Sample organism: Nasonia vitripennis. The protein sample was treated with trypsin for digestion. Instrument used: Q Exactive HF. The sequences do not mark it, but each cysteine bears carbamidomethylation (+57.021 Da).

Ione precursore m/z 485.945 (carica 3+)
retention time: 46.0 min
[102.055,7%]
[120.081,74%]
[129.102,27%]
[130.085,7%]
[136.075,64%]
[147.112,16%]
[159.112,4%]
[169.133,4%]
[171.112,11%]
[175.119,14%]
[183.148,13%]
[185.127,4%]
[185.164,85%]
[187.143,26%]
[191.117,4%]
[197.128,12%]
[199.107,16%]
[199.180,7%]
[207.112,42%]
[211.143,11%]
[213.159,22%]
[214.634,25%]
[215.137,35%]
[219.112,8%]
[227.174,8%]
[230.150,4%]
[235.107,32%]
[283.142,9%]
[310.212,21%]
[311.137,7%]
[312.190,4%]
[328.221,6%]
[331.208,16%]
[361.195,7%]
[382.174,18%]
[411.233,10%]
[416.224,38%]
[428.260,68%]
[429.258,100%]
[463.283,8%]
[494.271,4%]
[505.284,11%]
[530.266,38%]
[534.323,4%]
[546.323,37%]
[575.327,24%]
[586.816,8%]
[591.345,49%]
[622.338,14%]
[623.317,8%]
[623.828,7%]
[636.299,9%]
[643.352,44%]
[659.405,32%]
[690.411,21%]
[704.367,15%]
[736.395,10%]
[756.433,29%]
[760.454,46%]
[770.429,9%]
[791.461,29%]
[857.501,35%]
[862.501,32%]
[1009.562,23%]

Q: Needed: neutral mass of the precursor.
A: Using (m/z − 1.00728) × 3, the mass is 1454.813 Da.

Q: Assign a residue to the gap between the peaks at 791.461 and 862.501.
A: It works out to 71.040, which fits alanine (A) (residue mass 71.037).

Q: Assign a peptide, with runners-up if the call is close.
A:
* VIAYFATVGASTKK 99%

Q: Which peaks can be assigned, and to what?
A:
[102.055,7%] none
[120.081,74%] imm(F)
[129.102,27%] y1-H2O
[130.085,7%] y1-NH3
[136.075,64%] imm(Y)
[147.112,16%] y1
[159.112,4%] none
[169.133,4%] none
[171.112,11%] none
[175.119,14%] none
[183.148,13%] none
[185.127,4%] none
[185.164,85%] a2
[187.143,26%] none
[191.117,4%] none
[197.128,12%] none
[199.107,16%] none
[199.180,7%] none
[207.112,42%] none
[211.143,11%] none
[213.159,22%] b2
[214.634,25%] none
[215.137,35%] none
[219.112,8%] none
[227.174,8%] none
[230.150,4%] none
[235.107,32%] none
[283.142,9%] none
[310.212,21%] none
[311.137,7%] none
[312.190,4%] none
[328.221,6%] none
[331.208,16%] none
[361.195,7%] none
[382.174,18%] internal AYF
[411.233,10%] none
[416.224,38%] none
[428.260,68%] none
[429.258,100%] none
[463.283,8%] y4
[494.271,4%] none
[505.284,11%] y10^2+
[530.266,38%] none
[534.323,4%] y5
[546.323,37%] none
[575.327,24%] none
[586.816,8%] y11^2+
[591.345,49%] y6
[622.338,14%] y12^2+
[623.317,8%] none
[623.828,7%] none
[636.299,9%] none
[643.352,44%] none
[659.405,32%] none
[690.411,21%] y7
[704.367,15%] none
[736.395,10%] none
[756.433,29%] none
[760.454,46%] none
[770.429,9%] none
[791.461,29%] y8
[857.501,35%] none
[862.501,32%] y9
[1009.562,23%] y10
Probable second peptide in the scan: IPTIGTQLK/2 at m/z 485.80, with 211.143 (b2) | 312.190 (b3) | 546.323 (y5) | 659.405 (y6) | 760.454 (y7) | 857.501 (y8)